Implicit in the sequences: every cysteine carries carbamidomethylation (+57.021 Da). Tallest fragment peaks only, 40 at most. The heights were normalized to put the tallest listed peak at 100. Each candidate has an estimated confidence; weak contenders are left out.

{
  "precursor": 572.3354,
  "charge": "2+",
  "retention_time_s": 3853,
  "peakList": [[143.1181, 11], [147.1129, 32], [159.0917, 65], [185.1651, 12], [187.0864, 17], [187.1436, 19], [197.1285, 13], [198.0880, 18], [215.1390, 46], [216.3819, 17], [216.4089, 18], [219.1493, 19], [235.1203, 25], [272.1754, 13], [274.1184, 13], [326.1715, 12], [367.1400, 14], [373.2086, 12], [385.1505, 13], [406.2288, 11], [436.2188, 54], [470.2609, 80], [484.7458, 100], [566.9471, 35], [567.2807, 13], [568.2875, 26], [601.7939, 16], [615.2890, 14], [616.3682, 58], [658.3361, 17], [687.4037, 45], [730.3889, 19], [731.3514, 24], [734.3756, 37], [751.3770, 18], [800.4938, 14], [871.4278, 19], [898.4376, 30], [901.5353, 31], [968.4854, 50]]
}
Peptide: ELTLAPITGTK
Certainty: 99%
Other candidates: none
Mods: none; Formula: C51H90N12O17; Precursor mass error: +1.4 ppm; Cleavages seen: 6 of 10; Source protein: WIZ zinc finger (WIZ, F1MLJ0); Species: Bos taurus; Precursor neutral mass: 1142.656 Da; Residues whose order the peaks leave open: E1-L2, P6-I7, T8-T10
Fragment matches: 616.3682 is y6; 215.1390 is a2; 687.4037 is y7; 147.1129 is y1; 901.5353 is y9; 800.4938 is y8; 326.1715 is b3-H2O; 406.2288 is y4
Probable co-eluting peptide: QSWLAYPHYTPPEK (3+), giving 373.2086 is y3; 470.2609 is y4; 734.3756 is y6; 871.4278 is y7; 968.4854 is y8

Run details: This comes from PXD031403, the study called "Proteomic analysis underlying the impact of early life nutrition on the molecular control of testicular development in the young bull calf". The sample was taken from Bos taurus. Experimental condition: material: testes parenchyma. Proteolysis: trypsin. Fragmentation was carried out by HCD, with Q Exactive as the instrument.